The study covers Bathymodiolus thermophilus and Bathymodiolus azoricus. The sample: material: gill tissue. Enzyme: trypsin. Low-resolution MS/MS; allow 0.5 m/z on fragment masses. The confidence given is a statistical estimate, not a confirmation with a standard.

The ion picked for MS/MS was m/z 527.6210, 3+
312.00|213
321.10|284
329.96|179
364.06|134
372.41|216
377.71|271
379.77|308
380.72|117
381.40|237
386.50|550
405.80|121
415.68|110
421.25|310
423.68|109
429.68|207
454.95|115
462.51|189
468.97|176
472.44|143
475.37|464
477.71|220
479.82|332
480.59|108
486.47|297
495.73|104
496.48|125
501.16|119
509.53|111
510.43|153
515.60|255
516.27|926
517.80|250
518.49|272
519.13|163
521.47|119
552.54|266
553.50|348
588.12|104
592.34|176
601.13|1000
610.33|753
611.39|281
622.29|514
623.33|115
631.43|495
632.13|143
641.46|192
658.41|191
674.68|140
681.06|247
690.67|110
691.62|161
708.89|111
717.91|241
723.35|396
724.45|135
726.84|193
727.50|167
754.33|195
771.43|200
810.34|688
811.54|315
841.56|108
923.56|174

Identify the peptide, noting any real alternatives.
KRFPELSLNDFSK
Confidence in the match: 99%

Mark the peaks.
b10++ at 601.13, y5 at 610.33, y7 at 810.34, b6++ at 386.50, y6 at 723.35, y7 13C at 811.54, b8++ at 486.47, y5 13C at 611.39, b12++ or y12-H2O++ at 717.91, y3 at 381.40, b7++ at 429.68, b6 at 771.43, y12++ at 726.84, b5 at 658.41, y8++ at 462.51, b5++ at 329.96, y8 at 923.56, b11++ at 674.68, y6 13C at 724.45, y7++ at 405.80